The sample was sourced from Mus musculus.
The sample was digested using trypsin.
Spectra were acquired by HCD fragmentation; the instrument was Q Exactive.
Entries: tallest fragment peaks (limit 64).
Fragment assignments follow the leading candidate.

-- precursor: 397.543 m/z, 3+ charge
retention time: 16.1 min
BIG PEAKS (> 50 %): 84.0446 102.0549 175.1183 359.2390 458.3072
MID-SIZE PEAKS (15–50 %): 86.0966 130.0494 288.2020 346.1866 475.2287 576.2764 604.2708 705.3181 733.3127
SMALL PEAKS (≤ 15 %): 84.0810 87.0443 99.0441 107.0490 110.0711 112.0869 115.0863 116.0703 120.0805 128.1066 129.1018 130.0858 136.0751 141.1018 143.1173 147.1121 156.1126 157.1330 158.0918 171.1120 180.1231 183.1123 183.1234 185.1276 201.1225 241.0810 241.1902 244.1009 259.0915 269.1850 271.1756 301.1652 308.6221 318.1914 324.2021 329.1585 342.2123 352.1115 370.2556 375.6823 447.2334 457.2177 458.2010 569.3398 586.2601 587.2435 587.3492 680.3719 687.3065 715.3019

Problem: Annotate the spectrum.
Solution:
- y1, 175.1183
- y2, 288.2020
- y3, 359.2390
- y3²⁺, 180.1231
- y4, 458.3072
- y5, 587.3492
- b1, 183.1234
- b2, 346.1866
- b3, 475.2287
- b4, 604.2708
- b5, 733.3127
- y1-NH3, 158.0918
- y2-NH3, 271.1756
- y3-NH3, 342.2123
- y5-H2O, 569.3398
- b2-NH3, 329.1585
- b3-H2O, 457.2177
- b3-NH3, 458.2010
- b4-H2O, 586.2601
- b4-NH3, 587.2435
- b5-H2O, 715.3019
- a2, 318.1914
- a3, 447.2334
- a4, 576.2764
- a5, 705.3181
- int(VA-CO), 143.1173
- int(AL-CO), 157.1330
- int(VA), 171.1120
- int(AL), 185.1276
- int(EE-H2O), 241.0810
- int(EE), 259.0915
- imm(E-H2O), 84.0446
- imm(L/I), 86.0966
- imm(E), 102.0549
- imm(R-NH3), 112.0869
- imm(Y), 136.0751

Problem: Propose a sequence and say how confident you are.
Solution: (+26.02)-RYEEEVALR
Chance of being right: 90%

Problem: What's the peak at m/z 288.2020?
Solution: Peak at m/z 288.2020, assigned y2: the last 2 residues (LR), charge 1+.